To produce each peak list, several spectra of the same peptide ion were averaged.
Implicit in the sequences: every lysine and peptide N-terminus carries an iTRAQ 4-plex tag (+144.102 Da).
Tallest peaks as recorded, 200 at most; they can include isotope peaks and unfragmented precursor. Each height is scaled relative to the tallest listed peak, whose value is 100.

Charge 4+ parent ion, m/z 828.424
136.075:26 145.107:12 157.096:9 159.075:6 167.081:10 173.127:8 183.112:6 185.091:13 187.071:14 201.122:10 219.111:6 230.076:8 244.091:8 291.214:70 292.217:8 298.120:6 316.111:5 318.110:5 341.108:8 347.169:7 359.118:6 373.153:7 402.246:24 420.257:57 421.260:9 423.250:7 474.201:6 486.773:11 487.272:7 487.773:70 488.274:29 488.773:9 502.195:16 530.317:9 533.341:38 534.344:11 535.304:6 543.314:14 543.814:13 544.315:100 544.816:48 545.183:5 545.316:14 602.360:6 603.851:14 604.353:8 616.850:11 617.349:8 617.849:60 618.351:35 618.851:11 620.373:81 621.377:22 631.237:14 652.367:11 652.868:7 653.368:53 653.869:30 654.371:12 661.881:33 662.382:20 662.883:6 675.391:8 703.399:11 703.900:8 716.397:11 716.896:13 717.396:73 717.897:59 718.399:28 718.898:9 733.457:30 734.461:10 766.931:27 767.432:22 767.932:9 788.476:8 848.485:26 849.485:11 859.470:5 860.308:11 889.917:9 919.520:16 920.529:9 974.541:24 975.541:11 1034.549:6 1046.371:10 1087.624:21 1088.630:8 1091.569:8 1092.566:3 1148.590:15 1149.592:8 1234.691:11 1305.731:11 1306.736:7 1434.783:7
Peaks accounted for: y1 at 291.214, y2 at 420.257, y3 at 533.341, y4 at 620.373, y5 at 733.457, y6 at 848.485, y7 at 919.520, y8 at 1034.549, y9 at 1091.569, y10 at 1148.590, y16^2 at 889.917, b3 at 675.391, b4 at 788.476, b5^2 at 423.250, b6 at 974.541, b6^2 at 487.773, b7 at 1087.624, b7^2 at 544.315, b8 at 1234.691, b8^2 at 617.849, b9 at 1305.731, b9^2 at 653.368, b10^2 at 717.396, b11^2 at 766.931, y2-H2O at 402.246, y4-H2O at 602.360, b7-H2O^2 at 535.304, PS-CO internal at 157.096, GE-CO internal at 159.075, PS-H2O internal at 167.081, LS-CO internal at 173.127, LS-H2O internal at 183.112, PS internal at 185.091, GE internal at 187.071, LS internal at 201.122, FA internal at 219.111, GGD internal at 230.076, EGG internal at 244.091, GEE internal at 316.111, MGE internal at 318.110, FAQ internal at 347.169, EGGD internal at 359.118, PSMG internal at 373.153, PSMGE internal at 502.195, PSMGEE internal at 631.237, cleaved tag at 145.107, y1 13C at 292.217, y2 13C at 421.260, b6^2 13C at 488.274, b6^2 13C2 at 488.773, y3 13C at 534.344, b7^2 13C at 544.816, b7^2 13C2 at 545.316, b8^2 13C at 618.351, b8^2 13C2 at 618.851, y4 13C at 621.377, b9^2 13C at 653.869, b9^2 13C2 at 654.371, b10^2 13C at 717.897, b10^2 13C2 at 718.399, b10^2 13C3 at 718.898, y5 13C at 734.461, b11^2 13C at 767.432, b11^2 13C2 at 767.932, y6 13C at 849.485, y7 13C at 920.529, b6 13C at 975.541, b7 13C at 1088.630, y9 13C at 1092.566, y10 13C at 1149.592, b9 13C at 1306.736
Putative peptide: KEELGELFAQVPSMGEEGGDADLSIEK, probability 99%
Modified residues: only the fixed ones | Monoisotopic mass: 3309.6652 Da | Intensity explained: 83% | Order not fixed by the main ion series: K1-E3, P12-E17

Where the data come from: The sample material stems from Plasmodium falciparum. Fragmentation used: HCD.